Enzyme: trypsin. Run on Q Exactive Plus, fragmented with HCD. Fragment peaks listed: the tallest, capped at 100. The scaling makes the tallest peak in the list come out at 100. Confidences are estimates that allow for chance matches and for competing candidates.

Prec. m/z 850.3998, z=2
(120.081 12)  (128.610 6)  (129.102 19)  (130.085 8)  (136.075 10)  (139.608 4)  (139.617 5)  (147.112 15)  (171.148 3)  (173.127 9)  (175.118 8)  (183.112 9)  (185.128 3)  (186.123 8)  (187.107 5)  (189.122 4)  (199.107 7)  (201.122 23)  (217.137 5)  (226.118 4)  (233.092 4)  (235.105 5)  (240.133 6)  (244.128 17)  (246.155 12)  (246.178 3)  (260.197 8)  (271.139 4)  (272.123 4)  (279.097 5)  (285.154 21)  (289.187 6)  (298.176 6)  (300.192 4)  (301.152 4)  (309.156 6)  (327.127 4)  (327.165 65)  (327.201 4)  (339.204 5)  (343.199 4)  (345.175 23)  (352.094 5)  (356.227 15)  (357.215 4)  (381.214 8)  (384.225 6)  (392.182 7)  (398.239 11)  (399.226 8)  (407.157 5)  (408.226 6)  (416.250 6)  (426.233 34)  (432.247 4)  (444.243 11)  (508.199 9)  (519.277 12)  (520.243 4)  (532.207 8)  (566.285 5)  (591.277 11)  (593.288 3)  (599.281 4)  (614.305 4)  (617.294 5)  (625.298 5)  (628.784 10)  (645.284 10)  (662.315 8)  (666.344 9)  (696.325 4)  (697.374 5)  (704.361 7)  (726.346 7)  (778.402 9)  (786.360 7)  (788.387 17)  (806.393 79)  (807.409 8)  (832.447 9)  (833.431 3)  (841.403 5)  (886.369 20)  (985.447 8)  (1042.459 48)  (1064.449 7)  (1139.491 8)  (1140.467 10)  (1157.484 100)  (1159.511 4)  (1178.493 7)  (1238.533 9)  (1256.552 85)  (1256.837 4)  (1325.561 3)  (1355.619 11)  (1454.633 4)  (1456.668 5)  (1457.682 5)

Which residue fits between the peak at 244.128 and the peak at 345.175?
For a gap of 101.047, the match is threonine (T), with residue mass 101.048.

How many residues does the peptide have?
It contains 16 residues.

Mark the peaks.
136.075 imm Y, 173.127 int(VT-CO), 175.118 y1, 183.112 int(VT-H2O), 201.122 int(VT), 226.118 b3-H2O, 244.128 b3, 246.155 y2, 272.123 int(VDG), 300.192 int(VTV), 327.165 b4-H2O, 345.175 b4, 416.250 a5, 426.233 b5-H2O, 444.243 b5, 625.298 y5, 628.784 y11++, 886.369 y7, 1042.459 y9, 1140.467 y10-NH3, 1157.484 y10, 1238.533 y11-H2O, 1256.552 y11, 1355.619 y12, 1454.633 b14, 1456.668 y13, 1457.682 y13 isotope

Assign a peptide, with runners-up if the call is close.
1. SGVTVVDGVC[Carbamidomethyl]TSYEAR: 0.99

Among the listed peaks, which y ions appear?
y1, y2, y5, y7, y9, y10, y11, y12 and y13.